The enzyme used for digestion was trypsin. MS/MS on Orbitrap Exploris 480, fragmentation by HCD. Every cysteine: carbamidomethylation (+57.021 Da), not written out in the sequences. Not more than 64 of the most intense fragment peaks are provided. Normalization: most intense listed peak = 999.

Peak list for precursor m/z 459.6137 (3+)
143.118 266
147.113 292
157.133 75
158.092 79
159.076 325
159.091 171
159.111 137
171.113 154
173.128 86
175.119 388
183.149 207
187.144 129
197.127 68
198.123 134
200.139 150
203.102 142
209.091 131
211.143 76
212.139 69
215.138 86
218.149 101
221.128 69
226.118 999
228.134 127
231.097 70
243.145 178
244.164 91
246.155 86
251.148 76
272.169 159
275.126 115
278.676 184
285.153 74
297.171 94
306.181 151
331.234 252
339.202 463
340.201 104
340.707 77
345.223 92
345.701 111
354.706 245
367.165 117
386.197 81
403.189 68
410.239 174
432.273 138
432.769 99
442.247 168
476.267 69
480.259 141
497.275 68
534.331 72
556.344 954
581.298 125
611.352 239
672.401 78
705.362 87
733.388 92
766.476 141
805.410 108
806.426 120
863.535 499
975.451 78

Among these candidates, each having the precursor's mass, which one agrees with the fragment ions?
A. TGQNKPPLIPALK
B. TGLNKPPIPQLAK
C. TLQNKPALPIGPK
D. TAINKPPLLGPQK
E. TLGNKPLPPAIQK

TGLNKPPIPQLAK, option B. Matched fragment ions of the b and y series: 3 for A, 12 for B, 3 for C, 1 for D and 10 for E.

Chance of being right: 99%
Labelled peaks:
147.11,y1+
218.15,y2+
331.23,y3+
556.34,y5+
278.68,y5++
766.48,y7+
863.54,y8+
432.27,y8++
159.08,b2+
611.35,b6+
306.18,b6++
354.71,b7++
200.14,y2-H2O+
497.28,b5-NH3+
297.17,b6-H2O++
345.70,b7-H2O++
244.16,a3+
285.15,int(GLN)
339.20,int(IPQ)
340.20,int(NKP)
410.24,int(PQLA)